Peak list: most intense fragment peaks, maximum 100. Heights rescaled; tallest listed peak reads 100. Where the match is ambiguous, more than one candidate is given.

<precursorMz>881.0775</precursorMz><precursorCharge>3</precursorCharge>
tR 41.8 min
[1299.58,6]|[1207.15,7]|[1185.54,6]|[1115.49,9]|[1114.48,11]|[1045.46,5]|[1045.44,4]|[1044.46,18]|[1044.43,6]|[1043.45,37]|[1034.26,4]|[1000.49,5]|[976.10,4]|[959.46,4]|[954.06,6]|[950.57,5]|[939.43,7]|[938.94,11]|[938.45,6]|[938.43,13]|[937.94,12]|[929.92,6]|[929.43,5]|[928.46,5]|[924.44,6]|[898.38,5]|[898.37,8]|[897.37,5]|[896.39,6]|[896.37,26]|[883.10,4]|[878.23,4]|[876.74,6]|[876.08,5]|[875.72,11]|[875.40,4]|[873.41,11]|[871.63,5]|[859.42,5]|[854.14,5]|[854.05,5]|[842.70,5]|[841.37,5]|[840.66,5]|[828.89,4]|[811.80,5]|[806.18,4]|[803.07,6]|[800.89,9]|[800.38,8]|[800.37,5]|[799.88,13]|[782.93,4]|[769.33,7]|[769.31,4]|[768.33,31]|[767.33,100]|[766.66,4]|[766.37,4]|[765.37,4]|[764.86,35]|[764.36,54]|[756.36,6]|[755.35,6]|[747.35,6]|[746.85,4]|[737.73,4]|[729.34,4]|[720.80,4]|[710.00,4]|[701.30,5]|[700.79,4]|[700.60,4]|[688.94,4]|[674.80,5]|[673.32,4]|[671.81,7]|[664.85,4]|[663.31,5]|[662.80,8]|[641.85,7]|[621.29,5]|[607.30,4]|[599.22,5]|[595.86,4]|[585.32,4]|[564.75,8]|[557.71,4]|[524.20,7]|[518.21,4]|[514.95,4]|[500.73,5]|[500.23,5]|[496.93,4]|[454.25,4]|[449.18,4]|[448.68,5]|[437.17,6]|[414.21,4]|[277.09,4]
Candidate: AYHEQLSVAEITNAAFEPASM[+15.9949]M[+15.9949]AK
Certainty: 99%
Runners-up: none
Mods: oxidation on M21 and oxidation on M22 | Elemental formula: C114H177N29O39S2 | Precursor mass error: -3.5 ppm | Share of listed intensity explained: 42% | Bonds covered: 9 of 23 | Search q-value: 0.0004
What each peak is: y5+ (599.22), y7+ (767.33), y8+ (896.37), y9+ (1043.45), y10+ (1114.48), y11+ (1185.54), y12+ (1299.58), b8+ (928.46), b10++ (564.75), b14++ (764.36), b15++ (799.88), b16++ (873.41), b17++ (938.43), y17-NH3++ or y17-H2O++ (898.37), y7+ 13C (768.33), y9+ 13C (1044.43), y10+ 13C (1115.49)

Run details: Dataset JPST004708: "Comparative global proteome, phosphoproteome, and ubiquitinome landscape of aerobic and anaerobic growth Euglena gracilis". organism=Euglena gracilis. Conditions of this sample: strain: NIES-48; material: cells; treatment: aerobic; medium: nitrogen-free modified Cramer-Myers medium pH 3.5; extract: K-epsilon-GG ubiquitin remnant peptide enrichment; method: timsTOF HT, 60 min gradient, DDA. Protein digestion was performed with trypsin. Low-resolution MS/MS; allow 0.5 m/z on fragment masses.